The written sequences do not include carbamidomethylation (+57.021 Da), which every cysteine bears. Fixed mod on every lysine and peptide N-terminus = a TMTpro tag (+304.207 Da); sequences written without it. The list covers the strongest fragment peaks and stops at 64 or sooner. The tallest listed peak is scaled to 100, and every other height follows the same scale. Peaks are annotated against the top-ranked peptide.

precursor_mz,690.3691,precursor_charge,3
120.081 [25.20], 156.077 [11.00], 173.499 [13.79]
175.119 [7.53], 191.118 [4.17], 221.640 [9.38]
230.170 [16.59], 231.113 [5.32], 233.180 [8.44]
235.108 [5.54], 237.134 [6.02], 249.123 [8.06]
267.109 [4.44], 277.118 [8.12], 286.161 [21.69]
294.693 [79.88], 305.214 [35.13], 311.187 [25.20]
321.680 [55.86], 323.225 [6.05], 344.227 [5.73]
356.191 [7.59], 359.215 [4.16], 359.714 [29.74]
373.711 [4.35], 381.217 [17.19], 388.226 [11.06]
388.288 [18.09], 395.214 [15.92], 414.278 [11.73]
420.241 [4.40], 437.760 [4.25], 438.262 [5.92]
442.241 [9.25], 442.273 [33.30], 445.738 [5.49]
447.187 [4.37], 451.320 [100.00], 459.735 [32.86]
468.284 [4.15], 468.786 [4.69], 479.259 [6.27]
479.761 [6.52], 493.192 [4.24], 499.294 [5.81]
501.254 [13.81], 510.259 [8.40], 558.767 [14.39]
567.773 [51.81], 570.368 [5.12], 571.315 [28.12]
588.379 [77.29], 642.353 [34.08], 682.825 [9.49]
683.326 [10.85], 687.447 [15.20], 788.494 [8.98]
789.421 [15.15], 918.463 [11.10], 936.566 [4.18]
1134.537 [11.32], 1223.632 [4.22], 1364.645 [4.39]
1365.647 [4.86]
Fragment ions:
mz,ion
451.320,y1
588.379,y2
294.693,y2++
687.447,y3
344.227,y3++
788.494,y4
468.284,y5++
442.273,b1
221.640,b1++
571.315,b2
286.161,b2++
642.353,b3
321.680,b3++
789.421,b4
395.214,b4++
918.463,b5
459.735,b5++
510.259,b6++
1134.537,b7
567.773,b7++
570.368,y2-H2O
501.254,b6-H2O++
558.767,b7-H2O++
1364.645,b9-H2O
682.825,b9-H2O++
414.278,a1
231.113,int. FT-H2O
237.134,int. VH
249.123,int. FT
277.118,int. FE
493.192,int. FETD
120.081,immonium F
305.214,cleaved tag
468.786,y5++ iso1
683.326,b9-H2O++ iso1
1365.647,b9-H2O iso1
Ranked matches:
1. HEAFETDFTVHK (prob. 0.99)
Mods: only the fixed ones | Chemical formula: C82[13C]14H143N19[15N]4O27 | Mass error: -1.0 ppm | Matched intensity: 76% | Backbone bonds with an ion: 11 of 11 | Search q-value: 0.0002 | Neutral mass: 2068.085 Da

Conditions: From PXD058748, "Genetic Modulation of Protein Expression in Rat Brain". The sample derives from Rattus norvegicus. Sample details: material: whole brain. Protein digestion was performed with trypsin. Fragment spectra were generated by HCD and measured on Orbitrap Fusion.